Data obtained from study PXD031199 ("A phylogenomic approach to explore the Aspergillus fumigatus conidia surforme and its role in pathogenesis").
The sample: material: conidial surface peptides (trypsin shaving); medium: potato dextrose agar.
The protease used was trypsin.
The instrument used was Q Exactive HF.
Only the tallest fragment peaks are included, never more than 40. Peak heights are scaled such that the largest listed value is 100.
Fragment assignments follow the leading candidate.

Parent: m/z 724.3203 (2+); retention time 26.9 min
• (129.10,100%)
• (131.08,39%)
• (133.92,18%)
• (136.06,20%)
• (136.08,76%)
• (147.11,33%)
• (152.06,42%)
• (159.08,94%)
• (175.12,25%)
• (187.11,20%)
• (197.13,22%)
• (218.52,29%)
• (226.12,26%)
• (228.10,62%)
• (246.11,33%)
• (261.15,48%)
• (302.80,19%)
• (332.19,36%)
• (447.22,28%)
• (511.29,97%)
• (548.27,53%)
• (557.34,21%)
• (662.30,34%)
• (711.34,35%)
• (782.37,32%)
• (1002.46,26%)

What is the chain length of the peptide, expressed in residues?
Number of residues: 14.

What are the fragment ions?
147.11 y1 +K, 261.15 y2 +N, 332.19 y3 +A, 447.22 y4 +D, 548.27 y5 +T, 711.34 y6 +Y, 782.37 y7 +A, 1002.46 y9 +GY, 159.08 b2 +TG, 246.11 b3 +S, 129.10 y1-H2O, 228.10 b3-H2O, 131.08 a2, 136.08 imm(Y)

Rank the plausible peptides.
TGSAEGYAYTDANK
Estimated probability: 99%
Also possible: none in contention

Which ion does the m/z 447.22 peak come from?
m/z 447.22 is due to y4, that is, the last 4 residues (DANK), charge 1+.